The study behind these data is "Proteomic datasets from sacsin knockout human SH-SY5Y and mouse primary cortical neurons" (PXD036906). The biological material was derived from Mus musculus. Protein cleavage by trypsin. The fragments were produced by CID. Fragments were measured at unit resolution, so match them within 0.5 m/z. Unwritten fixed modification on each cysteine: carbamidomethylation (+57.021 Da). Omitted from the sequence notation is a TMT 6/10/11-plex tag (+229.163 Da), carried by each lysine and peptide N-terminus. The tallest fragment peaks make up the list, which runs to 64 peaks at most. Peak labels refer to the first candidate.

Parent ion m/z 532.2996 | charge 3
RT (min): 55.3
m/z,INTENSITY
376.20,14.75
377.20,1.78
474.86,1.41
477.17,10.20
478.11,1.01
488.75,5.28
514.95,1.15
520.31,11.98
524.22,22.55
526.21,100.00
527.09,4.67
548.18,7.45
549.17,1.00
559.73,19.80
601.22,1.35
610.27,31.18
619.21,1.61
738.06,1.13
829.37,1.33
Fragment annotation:
- b10++, 610.27
- b8++, 524.22
- b9++, 559.73
- y1, 376.20
- y2, 477.17
- y3, 548.18
- y1 M+1, 377.20
- b6, 829.37
- y2 M+1, 478.11
- y3 M+1, 549.17
Potential peptides:
#1 ADQGLDFAATK [almost certain]
Calculated monoisotopic mass: 1593.8768 Da | Precursor mass error: +0.1 ppm | Explained intensity: 46% | Cleavages seen: 4 of 10 | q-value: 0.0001 | Source protein: Microtubule-associated protein 2 (Map2, P20357) | Protein positions: 1036-1046 | Precursor neutral mass: 1593.877 Da